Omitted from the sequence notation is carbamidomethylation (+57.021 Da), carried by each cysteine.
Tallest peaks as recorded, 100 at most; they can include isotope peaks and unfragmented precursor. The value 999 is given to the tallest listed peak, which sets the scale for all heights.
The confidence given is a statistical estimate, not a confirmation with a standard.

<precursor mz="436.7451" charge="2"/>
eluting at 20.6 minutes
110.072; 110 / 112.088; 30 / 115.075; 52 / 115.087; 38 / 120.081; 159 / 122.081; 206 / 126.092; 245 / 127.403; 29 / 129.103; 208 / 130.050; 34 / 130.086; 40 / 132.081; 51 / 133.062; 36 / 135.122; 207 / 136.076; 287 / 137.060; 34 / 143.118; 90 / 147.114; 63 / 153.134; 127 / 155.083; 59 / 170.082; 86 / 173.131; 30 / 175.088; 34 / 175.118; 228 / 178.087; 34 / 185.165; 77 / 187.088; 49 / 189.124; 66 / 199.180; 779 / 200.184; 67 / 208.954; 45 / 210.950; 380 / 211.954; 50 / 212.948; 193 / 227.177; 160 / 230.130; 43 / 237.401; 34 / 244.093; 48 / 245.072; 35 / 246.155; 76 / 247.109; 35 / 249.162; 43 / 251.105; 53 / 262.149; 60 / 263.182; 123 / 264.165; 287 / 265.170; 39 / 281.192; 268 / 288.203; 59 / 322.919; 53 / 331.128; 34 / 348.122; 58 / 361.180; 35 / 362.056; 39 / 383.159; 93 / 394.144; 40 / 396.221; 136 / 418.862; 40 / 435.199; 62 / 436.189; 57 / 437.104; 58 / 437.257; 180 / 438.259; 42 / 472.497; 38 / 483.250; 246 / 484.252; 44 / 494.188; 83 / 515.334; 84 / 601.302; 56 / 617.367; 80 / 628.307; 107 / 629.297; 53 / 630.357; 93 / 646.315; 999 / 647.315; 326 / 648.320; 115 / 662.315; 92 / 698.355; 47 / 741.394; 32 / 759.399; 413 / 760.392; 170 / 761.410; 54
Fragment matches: y1 at 153.134; y2 at 281.192; y3 at 396.221; y4 at 483.250; y5 at 646.315; y6 at 759.399; b2 at 227.177; y1-H2O at 135.122; y2-H2O at 263.182; y2-NH3 at 264.165; y5-H2O at 628.307; y5-NH3 at 629.297; y6-H2O at 741.394; a2 at 199.180; int DQ at 244.093; int YS at 251.105; int SDQ at 331.128; int YSDQ at 494.188; imm. Y at 136.076; a2 iso1 at 200.184; y2-NH3 iso1 at 265.170; y4 iso1 at 484.252; y5 iso1 at 647.315; y5 iso2 at 648.320
Hits:
* ILYSDQK(+6), probability 0.98
Mods: a heavy SILAC label on K7
Chemical formula: C33[13C]6H63N9O13
Calculated monoisotopic mass: 871.4747 Da
Mass error: +1.1 ppm
Cleavages seen: 6 of 6
Precursor neutral mass: 871.476 Da

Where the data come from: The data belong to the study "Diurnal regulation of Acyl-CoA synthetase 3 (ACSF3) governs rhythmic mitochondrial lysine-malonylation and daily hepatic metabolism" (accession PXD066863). The specimen is from Mus musculus. Sample details: material: liver; genotype: Acsf3 knockdown (sh-Acsf3); time: 21 hour; extract: anti-malonyl-lysine antibody enrichment; spike-in: heavy SILAC liver reference mix. Enzyme: trypsin. Acquired on Orbitrap Exploris 480 with HCD.